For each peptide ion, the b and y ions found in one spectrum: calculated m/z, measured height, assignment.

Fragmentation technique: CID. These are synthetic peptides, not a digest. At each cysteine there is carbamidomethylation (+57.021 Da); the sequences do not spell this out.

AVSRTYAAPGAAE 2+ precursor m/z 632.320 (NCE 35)
219.098 30 y2
444.209 929 y5
487.756 20 b10++
515.246 190 y6
523.275 180 b11++
547.267 10 y11++
558.793 480 b12++
586.283 40 y7
596.801 20 y12++
678.357 50 b6
749.346 210 y8
820.431 999 b8
974.505 10 b10
1045.542 140 b11
1116.580 20 b12

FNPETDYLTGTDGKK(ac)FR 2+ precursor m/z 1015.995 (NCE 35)
322.187 10 y2
488.214 10 b4
492.293 70 y3
526.280 20 y9++
582.822 10 y10++
589.262 10 b5
620.388 30 y4
664.354 60 y11++
677.409 330 y5
704.289 20 b6
721.867 20 y12++
770.352 20 b14++
772.391 100 y13++
792.436 90 y6
836.912 20 y14++
855.404 20 b15++
867.352 90 b7
885.439 999 y15++
893.484 90 y7
928.939 20 b16++
942.460 60 y16++
950.505 290 y8
980.436 130 b8
1051.553 390 y9
1081.484 40 b9
1138.505 20 b10
1164.637 190 y10
1327.700 240 y11
1354.580 30 b12
1442.727 70 y12
1539.696 20 b14
1543.775 70 y13
1709.802 20 b15
1769.870 30 y15
1856.870 10 b16

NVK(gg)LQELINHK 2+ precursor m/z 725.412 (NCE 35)
214.119 10 b2
284.172 20 y2
312.695 10 y5++
377.216 10 y6++
398.215 150 y3
456.257 360 b3
470.267 20 b7++
497.788 10 y8++
511.299 170 y4
569.341 200 b4
583.830 30 b9++
618.857 999 y9++
624.383 160 y5
652.359 170 b10++
668.391 500 y10++
697.399 330 b5
753.425 200 y6
826.442 60 b6
881.484 280 y7
939.526 90 b7
994.568 420 y8
1052.610 190 b8
1166.653 70 b9
1236.706 100 y9
1303.712 40 b10

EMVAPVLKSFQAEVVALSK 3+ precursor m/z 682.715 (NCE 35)
360.159 10 b3
373.226 10 y7++
418.266 20 y4
431.196 20 b4
517.334 20 y5
615.831 20 b11++
616.403 40 y6
627.317 10 b6
651.350 30 b12++
653.872 30 y12++
710.414 60 y13++
745.445 30 y7
759.948 10 y14++
808.475 999 y15++
816.483 40 y8
843.993 150 y16++
850.458 10 b16++
893.527 130 y17++
944.541 20 y9

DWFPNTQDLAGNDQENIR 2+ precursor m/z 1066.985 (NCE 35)
402.246 20 y3
531.289 20 y4
659.347 40 y5
660.278 20 b5
761.325 10 b6
774.374 50 y6
842.898 999 y15++
888.417 40 y7
889.384 40 b7
916.432 529 y16++
945.438 250 y8
1004.411 20 b8
1009.472 40 y17++
1016.476 170 y9
1117.495 50 b9
1129.560 60 y10
1188.532 60 b10
1244.587 90 y11
1245.553 60 b11
1359.596 20 b12
1372.645 30 y12
1473.693 20 y13
1474.623 40 b13
1684.789 60 y15
1958.852 20 b17